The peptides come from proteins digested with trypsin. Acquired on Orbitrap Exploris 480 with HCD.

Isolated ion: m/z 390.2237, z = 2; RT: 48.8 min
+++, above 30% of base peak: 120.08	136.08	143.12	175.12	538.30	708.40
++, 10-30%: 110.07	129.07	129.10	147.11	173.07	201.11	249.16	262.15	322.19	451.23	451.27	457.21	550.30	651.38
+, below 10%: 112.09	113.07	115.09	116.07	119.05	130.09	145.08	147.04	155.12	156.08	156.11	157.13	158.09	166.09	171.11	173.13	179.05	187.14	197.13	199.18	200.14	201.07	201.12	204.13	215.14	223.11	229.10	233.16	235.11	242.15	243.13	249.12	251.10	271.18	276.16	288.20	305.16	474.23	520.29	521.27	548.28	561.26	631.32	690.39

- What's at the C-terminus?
  The residue is arginine (R).

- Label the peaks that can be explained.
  {"175.12": "y1 +R", "288.20": "y2 +I", "451.27": "y3 +Y", "538.30": "y4 +S", "651.38": "y5 +L", "708.40": "y6 +G", "129.07": "b2 +AG", "242.15": "b3 +L", "158.09": "y1-NH3", "271.18": "y2-NH3", "520.29": "y4-H2O", "521.27": "y4-NH3", "690.39": "y6-H2O", "143.12": "internal GL-CO", "171.11": "internal GL", "173.13": "internal LS-CO", "201.12": "internal LS", "223.11": "internal SY-CO", "251.10": "internal SY", "112.09": "imm(R-NH3)", "136.08": "imm(Y)"}

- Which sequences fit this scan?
  1) AGLSYIR (99%)